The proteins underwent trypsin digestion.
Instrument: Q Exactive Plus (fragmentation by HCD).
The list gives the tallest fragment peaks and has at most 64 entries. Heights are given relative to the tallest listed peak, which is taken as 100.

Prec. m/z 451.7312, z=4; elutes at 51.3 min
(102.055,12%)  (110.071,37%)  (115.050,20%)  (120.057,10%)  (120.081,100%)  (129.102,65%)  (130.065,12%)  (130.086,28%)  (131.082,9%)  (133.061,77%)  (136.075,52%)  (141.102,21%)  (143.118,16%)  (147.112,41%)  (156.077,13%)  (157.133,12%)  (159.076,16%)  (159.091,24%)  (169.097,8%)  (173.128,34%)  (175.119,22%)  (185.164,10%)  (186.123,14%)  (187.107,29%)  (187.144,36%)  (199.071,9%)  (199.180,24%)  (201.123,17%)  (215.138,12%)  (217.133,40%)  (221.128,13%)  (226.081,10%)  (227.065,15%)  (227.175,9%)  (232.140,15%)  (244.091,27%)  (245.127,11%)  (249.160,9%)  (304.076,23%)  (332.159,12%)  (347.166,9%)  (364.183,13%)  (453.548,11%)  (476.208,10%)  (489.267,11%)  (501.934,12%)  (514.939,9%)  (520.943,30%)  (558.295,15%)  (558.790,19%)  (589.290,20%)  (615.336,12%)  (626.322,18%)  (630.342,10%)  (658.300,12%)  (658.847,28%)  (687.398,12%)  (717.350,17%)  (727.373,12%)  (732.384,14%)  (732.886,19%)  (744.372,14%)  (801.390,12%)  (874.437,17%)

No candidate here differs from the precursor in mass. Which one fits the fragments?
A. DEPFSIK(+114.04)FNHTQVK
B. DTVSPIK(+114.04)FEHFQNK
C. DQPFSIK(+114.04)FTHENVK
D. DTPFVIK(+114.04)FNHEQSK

It is C, DQPFSIK(+114.04)FTHENVK.

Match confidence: secure
Annotated peaks:
| m/z | ion |
|---|---|
| 102.055 | Imm-E |
| 110.071 | Imm-H |
| 120.081 | Imm-F |
| 129.102 | y1-18 |
| 130.086 | y1-17 |
| 147.112 | y1 |
| 226.081 | b2-18 |
| 227.065 | b2-17 |
| 244.091 | b2 |
| 332.159 | PFS internal |
| 364.183 | y6(2+) |
| 489.267 | y4 |
| 520.943 | y12(3+) |
| 558.790 | y8(2+) |
| 615.336 | y9(2+) |
| 626.322 | y5 |
| 658.847 | y10(2+) |
| 727.373 | y6 |
| 732.384 | y11(2+) |
| 732.886 | y11(2+) isotope |
| 874.437 | y7 |